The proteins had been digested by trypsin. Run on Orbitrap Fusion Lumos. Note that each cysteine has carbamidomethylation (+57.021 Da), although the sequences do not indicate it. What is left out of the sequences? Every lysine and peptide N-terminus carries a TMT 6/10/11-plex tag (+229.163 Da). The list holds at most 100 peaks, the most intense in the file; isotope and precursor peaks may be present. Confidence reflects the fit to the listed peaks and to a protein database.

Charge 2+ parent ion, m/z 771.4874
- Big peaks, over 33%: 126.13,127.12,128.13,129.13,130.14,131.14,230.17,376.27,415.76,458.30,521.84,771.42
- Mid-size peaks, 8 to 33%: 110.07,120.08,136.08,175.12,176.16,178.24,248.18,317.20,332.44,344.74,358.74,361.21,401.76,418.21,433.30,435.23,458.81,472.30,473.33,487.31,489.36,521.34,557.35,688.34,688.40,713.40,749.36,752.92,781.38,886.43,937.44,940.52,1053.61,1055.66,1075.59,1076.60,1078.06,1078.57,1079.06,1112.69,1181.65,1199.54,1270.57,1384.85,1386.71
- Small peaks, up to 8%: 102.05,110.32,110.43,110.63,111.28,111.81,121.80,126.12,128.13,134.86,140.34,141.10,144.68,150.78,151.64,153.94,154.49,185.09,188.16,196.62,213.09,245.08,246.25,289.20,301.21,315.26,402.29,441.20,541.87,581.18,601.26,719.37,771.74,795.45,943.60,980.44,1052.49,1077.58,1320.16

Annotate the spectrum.
102.05,immonium E
126.12,tag reporter
126.13,tag reporter
127.12,tag reporter
128.13,tag reporter
128.13,tag reporter
129.13,tag reporter
130.14,tag reporter
131.14,tag reporter
230.17,tag ion
289.20,a1
317.20,b1
376.27,y1
402.29,a2
487.31,b3
489.36,y2
713.40,b5
940.52,b7
1053.61,b8
1055.66,y7
1112.69,y8

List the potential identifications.
SLGPENLLLK
Confidence: confident, 99%
Probably mixed in: KENIVAFDEMIEPYR (3+), giving y1 175.12, y3 435.23, y7 937.44, b4 943.60, y9 1199.54, y10 1270.57